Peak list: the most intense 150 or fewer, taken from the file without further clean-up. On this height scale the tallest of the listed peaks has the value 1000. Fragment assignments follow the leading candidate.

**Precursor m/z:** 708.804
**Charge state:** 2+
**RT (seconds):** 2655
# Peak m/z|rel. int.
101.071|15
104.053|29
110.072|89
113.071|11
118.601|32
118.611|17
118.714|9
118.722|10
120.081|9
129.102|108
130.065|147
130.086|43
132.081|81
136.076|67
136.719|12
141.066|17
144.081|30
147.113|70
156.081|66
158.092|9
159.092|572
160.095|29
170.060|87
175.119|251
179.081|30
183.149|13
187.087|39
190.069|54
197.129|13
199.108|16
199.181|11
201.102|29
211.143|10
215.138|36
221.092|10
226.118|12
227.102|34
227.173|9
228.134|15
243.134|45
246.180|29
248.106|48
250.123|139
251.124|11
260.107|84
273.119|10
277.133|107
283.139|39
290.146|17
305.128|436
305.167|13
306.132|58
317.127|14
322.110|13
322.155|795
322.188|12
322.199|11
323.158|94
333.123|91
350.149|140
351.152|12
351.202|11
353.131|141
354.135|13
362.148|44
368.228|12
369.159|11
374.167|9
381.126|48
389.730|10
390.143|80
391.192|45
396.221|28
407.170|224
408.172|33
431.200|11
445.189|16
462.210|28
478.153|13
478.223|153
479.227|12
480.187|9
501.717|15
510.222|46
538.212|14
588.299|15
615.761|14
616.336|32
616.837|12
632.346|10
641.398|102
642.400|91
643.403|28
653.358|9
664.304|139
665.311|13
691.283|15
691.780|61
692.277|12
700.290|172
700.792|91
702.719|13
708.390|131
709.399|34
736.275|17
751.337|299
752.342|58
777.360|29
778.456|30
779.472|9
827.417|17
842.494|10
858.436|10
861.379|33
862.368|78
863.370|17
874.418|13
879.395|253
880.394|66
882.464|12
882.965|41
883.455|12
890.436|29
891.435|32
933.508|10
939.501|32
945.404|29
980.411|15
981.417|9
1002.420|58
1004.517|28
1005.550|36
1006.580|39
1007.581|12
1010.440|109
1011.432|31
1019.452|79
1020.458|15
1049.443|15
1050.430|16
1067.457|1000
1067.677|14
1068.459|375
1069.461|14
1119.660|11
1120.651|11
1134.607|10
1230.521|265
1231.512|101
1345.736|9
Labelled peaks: 175.12 y_1, 290.15 y_2, 391.19 y_3, 478.22 y_4, 664.30 y_5, 751.34 y_6, 879.40 y_7, 1010.44 y_8, 1067.46 y_9, 1230.52 y_10, 615.76 y_10(2+), 350.15 b_2, 407.17 b_3, 538.21 b_4, 158.09 y_1-17, 273.12 y_2-17, 374.17 y_3-17, 861.38 y_7-18, 862.37 y_7-17, 431.20 y_7-18(2+), 1049.44 y_9-18, 1050.43 y_9-17, 736.28 b_6-17, 322.16 a_2, 700.29 prec-17(2+), 221.09 int. YG, 260.11 int. MQ, 317.13 int. GMQ, 480.19 int. YGMQ, 101.07 immonium Q, 104.05 immonium M, 136.08 immonium Y, 159.09 immonium W, 160.10 immonium W iso1, 323.16 a_2 iso1, 351.15 b_2 iso1, 408.17 b_3 iso1, 479.23 y_4 iso1, 665.31 y_5 iso1, 700.79 prec-17(2+) iso1, 752.34 y_6 iso1, 863.37 y_7-17 iso1, 880.39 y_7 iso1, 1068.46 y_9 iso1, 1069.46 y_9 iso2
Assignment: WYGMQSWSTDR
Posterior probability: 99%
Other candidates: nothing close
Mods: none | Chemical formula: C63H85N17O19S | Calculated mass: 1415.5928 Da | Matched intensity: 58% | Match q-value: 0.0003 | Source protein: Glycoside hydrolase family protein 48 (PSYICH_LOCUS4914, A0A9P0CRY6) | Protein's organism: Psylliodes chrysocephalus | Observed mass: 1415.593 Da | Order not shown by the fragments: none

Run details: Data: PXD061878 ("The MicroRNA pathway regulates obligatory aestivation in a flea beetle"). The sample comes from Psylliodes chrysocephalus. Sample conditions: material: whole body, adult females (pool of 4). Protease for the digest: trypsin. Acquisition: HCD on Q Exactive.